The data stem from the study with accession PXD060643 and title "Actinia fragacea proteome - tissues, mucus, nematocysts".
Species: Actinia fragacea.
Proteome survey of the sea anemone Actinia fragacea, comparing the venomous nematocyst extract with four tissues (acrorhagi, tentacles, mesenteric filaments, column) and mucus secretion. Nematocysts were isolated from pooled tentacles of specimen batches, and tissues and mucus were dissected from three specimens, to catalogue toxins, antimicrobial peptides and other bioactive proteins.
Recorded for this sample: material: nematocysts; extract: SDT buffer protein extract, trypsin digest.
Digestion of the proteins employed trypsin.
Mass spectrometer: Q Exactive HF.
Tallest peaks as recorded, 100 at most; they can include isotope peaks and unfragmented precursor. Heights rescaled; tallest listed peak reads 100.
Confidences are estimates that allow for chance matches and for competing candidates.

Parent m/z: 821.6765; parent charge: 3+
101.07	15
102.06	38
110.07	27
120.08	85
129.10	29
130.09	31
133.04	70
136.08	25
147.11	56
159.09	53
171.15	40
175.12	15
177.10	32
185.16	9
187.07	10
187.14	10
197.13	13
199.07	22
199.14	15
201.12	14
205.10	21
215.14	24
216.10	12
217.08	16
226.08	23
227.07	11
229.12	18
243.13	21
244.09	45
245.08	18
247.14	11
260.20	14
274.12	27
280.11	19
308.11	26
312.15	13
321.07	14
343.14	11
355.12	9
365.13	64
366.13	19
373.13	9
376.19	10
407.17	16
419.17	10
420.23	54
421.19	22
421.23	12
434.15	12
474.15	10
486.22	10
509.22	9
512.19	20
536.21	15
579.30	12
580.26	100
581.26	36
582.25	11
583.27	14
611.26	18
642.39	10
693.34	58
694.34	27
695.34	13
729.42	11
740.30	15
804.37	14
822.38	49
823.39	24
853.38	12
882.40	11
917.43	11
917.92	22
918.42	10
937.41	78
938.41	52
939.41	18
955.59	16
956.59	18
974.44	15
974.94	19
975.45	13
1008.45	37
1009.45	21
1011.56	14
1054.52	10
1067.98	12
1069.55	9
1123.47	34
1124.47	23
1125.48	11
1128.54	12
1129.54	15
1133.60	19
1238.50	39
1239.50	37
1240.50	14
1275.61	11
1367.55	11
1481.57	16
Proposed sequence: GFC[+57.0215]FVELENEDDADELC[+57.0215]C[+57.0215]IK
ID confidence: secure
Alternatives: nothing close
Elemental formula: C103H155N25O39S3; Calculated mass: 2462.0076 Da; Mass error: +0.0 ppm; Share of listed intensity explained: 57%; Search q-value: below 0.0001; Precursor neutral mass: 2462.008 Da
Peak annotations: y1 = 147.11 | y2 = 260.20 | y3 = 420.23 | y4 = 580.26 | y5 = 693.34 | y7 = 937.41 | y8 = 1008.45 | y9 = 1123.47 | y10 = 1238.50 | y11 = 1367.55 | y12 = 1481.57 | b2 = 205.10 | b3 = 365.13 | b4 = 512.19 | b5 = 611.26 | b6 = 740.30 | b7 = 853.38 | y1-H2O = 129.10 | y1-NH3 = 130.09 | y6-H2O = 804.37 | a2 = 177.10 | a5 = 583.27 | internal ENE-H2O = 355.12 | internal ENE = 373.13 | internal FVE = 376.19 | internal C[+57.0215]FV = 407.17 | internal LC[+57.0215]C[+57.0215] = 434.15 | internal NEDD = 474.15 | internal ELEN = 486.22 | internal C[+57.0215]FVE = 536.21 | imm(E) = 102.06 | imm(F) = 120.08 | imm(C(cam)) = 133.04 | b3+i = 366.13 | y3+i = 421.23 | y4+i = 581.26 | y5+i = 694.34 | y7+i = 938.41 | y7+2i = 939.41 | y8+i = 1009.45 | y9+i = 1124.47 | y9+2i = 1125.48 | y10+i = 1239.50 | y10+2i = 1240.50